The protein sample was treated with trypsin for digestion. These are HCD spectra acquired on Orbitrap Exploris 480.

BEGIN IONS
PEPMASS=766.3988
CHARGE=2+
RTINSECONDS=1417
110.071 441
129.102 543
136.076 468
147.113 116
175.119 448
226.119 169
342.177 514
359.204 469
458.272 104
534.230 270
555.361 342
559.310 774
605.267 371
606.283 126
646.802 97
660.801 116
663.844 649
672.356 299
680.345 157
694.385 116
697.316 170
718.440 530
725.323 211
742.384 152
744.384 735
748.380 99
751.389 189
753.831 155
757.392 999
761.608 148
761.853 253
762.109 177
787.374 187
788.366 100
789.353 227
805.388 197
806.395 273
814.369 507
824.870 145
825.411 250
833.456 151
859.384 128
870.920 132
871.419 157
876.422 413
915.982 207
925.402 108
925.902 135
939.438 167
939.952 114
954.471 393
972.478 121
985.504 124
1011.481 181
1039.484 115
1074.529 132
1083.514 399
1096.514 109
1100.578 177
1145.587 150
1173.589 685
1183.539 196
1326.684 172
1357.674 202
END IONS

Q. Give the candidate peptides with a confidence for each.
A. STPEGARDFLVPSR
Match confidence: 99%

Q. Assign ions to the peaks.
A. y1 = 175.119, y3-17 = 342.177, y3 = 359.204, y4 = 458.272, y10^2+ = 559.310, y12-17^2+ = 663.844, y12^2+ = 672.356, p-18^2+ = 757.392, b8 = 814.369, y7 = 833.456, b10 = 1074.529, y10-17 = 1100.578, b11 = 1173.589, y12-17 = 1326.684, b13 = 1357.674
Probably mixed in: RFDDALSAYGSHEGAASNKEEMLRYDK, charge 4, m/z 765.86; its peaks: y1 = 147.113, b4 = 534.230, b5 = 605.267, y5 = 694.385, b7 = 805.388, b8 = 876.422, y7 = 954.471, b9 = 1039.484, y8 = 1083.514, b11 = 1183.539